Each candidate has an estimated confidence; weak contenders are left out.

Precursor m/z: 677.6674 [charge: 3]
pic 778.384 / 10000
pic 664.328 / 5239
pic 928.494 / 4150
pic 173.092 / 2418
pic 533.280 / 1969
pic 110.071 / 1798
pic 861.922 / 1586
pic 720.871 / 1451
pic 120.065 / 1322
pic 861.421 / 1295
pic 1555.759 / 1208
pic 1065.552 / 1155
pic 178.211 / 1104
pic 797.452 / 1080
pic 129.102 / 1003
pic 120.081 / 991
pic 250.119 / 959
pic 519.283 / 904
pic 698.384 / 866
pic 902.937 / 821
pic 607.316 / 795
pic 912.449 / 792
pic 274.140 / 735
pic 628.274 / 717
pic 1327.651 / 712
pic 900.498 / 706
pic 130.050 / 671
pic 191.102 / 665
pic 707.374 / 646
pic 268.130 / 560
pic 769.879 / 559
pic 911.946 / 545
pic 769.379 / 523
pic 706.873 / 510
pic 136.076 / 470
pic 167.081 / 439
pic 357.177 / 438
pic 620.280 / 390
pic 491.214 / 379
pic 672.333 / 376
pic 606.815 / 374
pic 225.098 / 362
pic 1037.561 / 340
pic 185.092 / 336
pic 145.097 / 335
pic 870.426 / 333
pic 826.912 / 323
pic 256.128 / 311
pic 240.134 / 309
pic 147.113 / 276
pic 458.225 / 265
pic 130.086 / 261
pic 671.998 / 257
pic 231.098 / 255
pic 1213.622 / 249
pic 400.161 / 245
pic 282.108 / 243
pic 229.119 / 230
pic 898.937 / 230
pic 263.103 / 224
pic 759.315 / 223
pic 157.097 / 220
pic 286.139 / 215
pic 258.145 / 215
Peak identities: nothing assigned
Proposed sequence: unassigned
Precursor neutral mass: 2029.980 Da

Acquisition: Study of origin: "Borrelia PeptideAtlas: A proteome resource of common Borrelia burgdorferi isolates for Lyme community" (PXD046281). The sample analysed here came from Borreliella burgdorferi. Recorded for this sample: run type: fraction series; strain: B31-5A4; extract: total proteome, high pH reversed-phase fractionation; fraction: fraction 14.